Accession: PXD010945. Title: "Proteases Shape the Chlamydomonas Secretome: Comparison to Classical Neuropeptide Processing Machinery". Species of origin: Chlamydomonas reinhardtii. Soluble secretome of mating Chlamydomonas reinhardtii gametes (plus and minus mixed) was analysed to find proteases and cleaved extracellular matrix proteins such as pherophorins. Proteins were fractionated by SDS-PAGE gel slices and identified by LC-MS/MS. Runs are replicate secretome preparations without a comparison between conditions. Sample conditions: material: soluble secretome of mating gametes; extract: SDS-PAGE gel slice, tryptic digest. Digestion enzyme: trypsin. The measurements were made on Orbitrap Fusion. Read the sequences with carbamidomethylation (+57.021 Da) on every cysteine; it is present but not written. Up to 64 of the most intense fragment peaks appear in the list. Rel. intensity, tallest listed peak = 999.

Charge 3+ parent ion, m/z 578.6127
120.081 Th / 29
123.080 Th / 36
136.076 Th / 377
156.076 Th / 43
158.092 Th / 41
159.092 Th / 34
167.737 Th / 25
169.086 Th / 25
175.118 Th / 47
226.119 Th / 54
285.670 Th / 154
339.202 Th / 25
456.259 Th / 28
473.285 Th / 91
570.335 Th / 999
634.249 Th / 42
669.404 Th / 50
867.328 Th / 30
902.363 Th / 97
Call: WTGSPSDGNYVPQLGR
Estimated confidence: 90%
Mods: none
Formula: C76H112N22O25
Calculated mass: 1732.8169 Da
Error: -0.4 ppm
Intensity explained: 92%
Backbone bonds with an ion: 5 of 15
Protein match: Flagellar associated protein (CHLRE_02g077800v5, A0A2K3E0C1)
Location: 701-716
Species: Chlamydomonas reinhardtii
Observed mass: 1732.816 Da
Order not fixed by the main ion series: W1-N9, Q13-G15
Ion assignments:
136.076 imm(Y)
158.092 y1-NH3
159.092 imm(W)
175.118 y1
226.119 int. PQ
285.670 y5++
339.202 int. PQL
456.259 y4-NH3
473.285 y4
570.335 y5
634.249 int. PSDGNY
669.404 y6
902.363 b9